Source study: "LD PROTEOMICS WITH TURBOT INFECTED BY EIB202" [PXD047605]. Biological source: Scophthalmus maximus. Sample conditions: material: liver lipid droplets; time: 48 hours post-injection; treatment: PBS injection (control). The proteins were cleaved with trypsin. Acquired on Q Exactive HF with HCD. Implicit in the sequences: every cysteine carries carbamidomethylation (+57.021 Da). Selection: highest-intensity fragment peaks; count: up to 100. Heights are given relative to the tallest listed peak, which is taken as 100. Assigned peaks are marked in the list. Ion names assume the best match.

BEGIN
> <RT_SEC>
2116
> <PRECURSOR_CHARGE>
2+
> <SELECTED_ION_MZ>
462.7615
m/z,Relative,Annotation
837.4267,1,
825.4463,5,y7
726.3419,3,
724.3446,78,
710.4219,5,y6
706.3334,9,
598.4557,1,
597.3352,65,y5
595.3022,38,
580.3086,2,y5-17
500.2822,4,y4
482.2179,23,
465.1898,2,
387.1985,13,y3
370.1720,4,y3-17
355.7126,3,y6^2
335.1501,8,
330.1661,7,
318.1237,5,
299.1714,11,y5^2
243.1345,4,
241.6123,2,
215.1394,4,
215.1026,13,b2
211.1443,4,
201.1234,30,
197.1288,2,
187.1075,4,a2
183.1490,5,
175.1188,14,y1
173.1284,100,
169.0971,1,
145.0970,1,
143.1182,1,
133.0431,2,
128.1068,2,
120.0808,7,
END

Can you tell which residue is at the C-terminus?
Arginine [R].

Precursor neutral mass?
Neutral mass: 923.508 Da; formula: (m/z − 1.00728) × 2.

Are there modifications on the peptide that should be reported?
No, none to report.

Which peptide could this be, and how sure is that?
  VDIPLPDR (0.99)

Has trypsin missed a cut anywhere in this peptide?
Zero missed sites.

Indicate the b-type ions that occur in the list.
b2.